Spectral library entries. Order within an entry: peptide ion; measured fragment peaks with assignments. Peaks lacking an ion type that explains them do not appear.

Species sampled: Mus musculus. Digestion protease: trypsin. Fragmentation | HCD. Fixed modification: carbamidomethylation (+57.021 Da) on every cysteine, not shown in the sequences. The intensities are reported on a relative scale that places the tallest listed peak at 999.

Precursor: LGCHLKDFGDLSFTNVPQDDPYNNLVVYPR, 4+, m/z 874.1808
[255.146, 94] (y2-NH3)
[272.172, 385] (y2)
[341.146, 200] (int. PQD)
[359.120, 55] (int. QDD)
[375.167, 91] (int. PYN)
[435.234, 671] (y3)
[456.172, 959] (int. PQDD)
[489.211, 96] (int. PYNN)
[534.303, 785] (y4)
[572.268, 59] (b10^2)
[581.285, 157] (b5)
[602.293, 99] (b16^3)
[617.834, 223] (y10^2)
[628.813, 107] (b11^2)
[633.371, 999] (y5)
[663.320, 78] (b12-H2O^2)
[672.322, 131] (b12^2)
[709.380, 67] (b6)
[745.860, 144] (b13^2)
[787.380, 274] (b14-H2O^2)
[796.382, 166] (b14^2)
[806.394, 57] (b7-H2O)
[824.410, 93] (b7)
[836.421, 78] (y14-H2O^2)
[836.901, 182] (y14-NH3^2)
[844.395, 229] (b15-H2O^2)
[845.408, 429] (y14^2)
[853.402, 511] (b15^2)
[860.499, 276] (y7)
[893.925, 75] (b16-H2O^2)
[894.436, 160] (b16-NH3^2)
[902.934, 571] (b16^2)
[903.437, 754] (b16^2+i)
[957.511, 75] (y8-NH3)
[971.475, 81] (b8)
[974.538, 443] (y8)
[1125.522, 64] (b10-H2O)
[1130.522, 169] (b20^2)
[1137.601, 194] (y9)
[1143.519, 129] (b10)
[1217.619, 116] (y10-NH3)
[1234.657, 631] (y10)
[1256.598, 192] (b11)
[1260.574, 60] (b22^2)
[1343.642, 144] (b12)
[1349.676, 80] (y11)
[1350.690, 122] (y11+i)
[1374.632, 65] (b24^2)
[1464.708, 208] (y12)
[1592.771, 64] (y13)
[1689.825, 138] (y14)
[1690.799, 127] (y29^2)
[1705.790, 62] (b15)
[1804.876, 294] (b16)
Posterior probability: 0.99

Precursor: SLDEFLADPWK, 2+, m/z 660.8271
[102.055, 25] (E immonium)
[120.081, 104] (F immonium)
[129.102, 53] (y1-H2O)
[130.086, 38] (y1-NH3)
[147.112, 75] (y1)
[159.091, 34] (W immonium)
[173.128, 999] (a2)
[183.113, 15] (b2-H2O)
[185.092, 15] (int. DP-CO)
[185.127, 16] (int. LA)
[201.123, 290] (b2)
[213.087, 16] (int. DP)
[217.081, 49] (int. DE-CO)
[229.118, 43] (int. LD)
[233.165, 20] (int. FL-CO)
[245.077, 157] (int. DE)
[249.123, 18] (int. EF-CO)
[256.145, 55] (int. PW-CO)
[261.158, 22] (int. FL)
[277.119, 18] (int. EF)
[284.140, 146] (int. PW)
[298.139, 24] (b3-H2O)
[300.155, 17] (int. LAD)
[316.150, 173] (b3)
[333.190, 68] (y2)
[358.160, 19] (int. LDE)
[392.142, 86] (int. DEF)
[412.232, 32] (y3-H2O)
[417.194, 27] (a4)
[427.181, 27] (b4-H2O)
[430.245, 631] (y3)
[445.191, 42] (b4)
[447.226, 19] (int. FLAD)
[505.225, 29] (int. LDEF)
[528.246, 30] (y4-NH3)
[545.273, 105] (y4)
[574.248, 25] (b5-H2O)
[592.258, 21] (b5)
[616.307, 167] (y5)
[729.391, 174] (y6)
[876.459, 196] (y7)
[1005.501, 64] (y8)
[1120.530, 205] (y9)
Posterior probability: 0.99